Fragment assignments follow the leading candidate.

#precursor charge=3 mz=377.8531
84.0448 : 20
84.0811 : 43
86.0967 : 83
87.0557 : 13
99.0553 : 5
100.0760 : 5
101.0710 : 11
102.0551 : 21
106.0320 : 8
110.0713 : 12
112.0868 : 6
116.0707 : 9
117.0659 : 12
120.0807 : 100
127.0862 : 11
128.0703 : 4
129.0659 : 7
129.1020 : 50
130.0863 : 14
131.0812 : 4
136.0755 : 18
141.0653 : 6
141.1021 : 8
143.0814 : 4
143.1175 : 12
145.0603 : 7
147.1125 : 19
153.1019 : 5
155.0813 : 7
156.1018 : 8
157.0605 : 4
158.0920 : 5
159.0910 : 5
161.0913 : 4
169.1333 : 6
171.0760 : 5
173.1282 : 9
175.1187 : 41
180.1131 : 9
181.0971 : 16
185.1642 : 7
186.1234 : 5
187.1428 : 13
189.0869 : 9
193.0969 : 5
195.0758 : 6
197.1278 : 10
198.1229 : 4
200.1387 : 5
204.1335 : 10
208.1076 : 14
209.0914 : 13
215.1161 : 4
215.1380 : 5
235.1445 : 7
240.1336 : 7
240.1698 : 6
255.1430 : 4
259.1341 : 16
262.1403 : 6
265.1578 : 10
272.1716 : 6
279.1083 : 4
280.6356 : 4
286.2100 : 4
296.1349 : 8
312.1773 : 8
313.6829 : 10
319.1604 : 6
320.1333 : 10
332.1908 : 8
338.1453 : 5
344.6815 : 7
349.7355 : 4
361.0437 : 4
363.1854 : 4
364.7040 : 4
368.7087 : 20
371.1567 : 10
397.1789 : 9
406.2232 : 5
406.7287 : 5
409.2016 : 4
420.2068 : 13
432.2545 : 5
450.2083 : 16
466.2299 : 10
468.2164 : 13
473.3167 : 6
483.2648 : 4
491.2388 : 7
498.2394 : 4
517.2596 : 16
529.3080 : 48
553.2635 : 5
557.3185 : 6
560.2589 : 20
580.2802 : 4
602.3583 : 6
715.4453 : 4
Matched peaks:
- y1 +K, 147.1125
- y2 +D, 262.1403
- y3 +T, 363.1854
- y4 +G, 420.2068
- y5 +P, 517.2596
- y5^2, 259.1341
- b2 +(cam)-TH, 296.1349
- b3 +T, 397.1789
- b4 +A, 468.2164
- y1-H2O, 129.1020
- y1-NH3, 130.0863
- b4-H2O, 450.2083
- a1, 131.0812
- int. PGTD, 371.1567
- imm K-NH3, 84.0811
- imm H, 110.0713
- imm F, 120.0807
Proposed sequence: (cam)-THTAFPGTDK
ID confidence: 0.50
Next best: TH(cam)TAFPGTDK 0.20

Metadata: Sample from Homo sapiens. Cleavage enzyme: trypsin. Acquisition details: instrument Q Exactive, fragmentation HCD.